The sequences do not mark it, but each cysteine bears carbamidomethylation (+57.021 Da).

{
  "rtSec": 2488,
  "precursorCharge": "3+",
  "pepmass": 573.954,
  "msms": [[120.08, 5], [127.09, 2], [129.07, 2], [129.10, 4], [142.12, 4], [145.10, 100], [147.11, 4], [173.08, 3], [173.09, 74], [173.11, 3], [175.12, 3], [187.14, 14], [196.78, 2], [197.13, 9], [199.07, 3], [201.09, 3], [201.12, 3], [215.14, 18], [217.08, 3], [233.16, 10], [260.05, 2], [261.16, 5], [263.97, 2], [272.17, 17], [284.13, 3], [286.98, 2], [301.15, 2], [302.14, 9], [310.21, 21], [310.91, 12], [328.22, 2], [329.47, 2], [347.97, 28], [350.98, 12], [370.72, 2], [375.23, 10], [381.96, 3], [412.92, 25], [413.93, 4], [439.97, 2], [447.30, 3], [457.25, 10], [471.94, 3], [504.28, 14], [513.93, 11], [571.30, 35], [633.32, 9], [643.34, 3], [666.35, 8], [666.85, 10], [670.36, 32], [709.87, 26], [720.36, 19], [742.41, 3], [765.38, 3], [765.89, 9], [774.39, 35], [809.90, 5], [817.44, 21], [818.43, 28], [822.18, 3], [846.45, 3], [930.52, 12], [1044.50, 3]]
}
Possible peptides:
1. TAQ(deam)SGALRDVSEELSR (confident)
PTMs: deamidation on Q3
Share of listed intensity explained: 48%
Bonds covered: 9 of 15
Measured neutral mass: 1718.840 Da
Order not shown by the fragments: G5-V10, L14-S15
Labelled peaks: 129.07 = internal-GA; 145.10 = a2; 173.09 = b2; 175.12 = y1; 199.07 = internal-Q(deam)S-H2O; 201.09 = internal-AQ(deam); 201.12 = internal-LS; 217.08 = internal-Q(deam)S; 284.13 = b3-H2O; 302.14 = b3; 375.23 = y3; 504.28 = y4; 633.32 = y5; 666.35 = y12^2+; 666.85 = y12^2+ M+1; 709.87 = y13^2+; 720.36 = y6; 765.38 = y14-H2O^2+; 765.89 = y14-NH3^2+; 774.39 = y14^2+; 809.90 = y15^2+

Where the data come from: Sample from Homo sapiens. enzyme=trypsin. Fragmentation by HCD.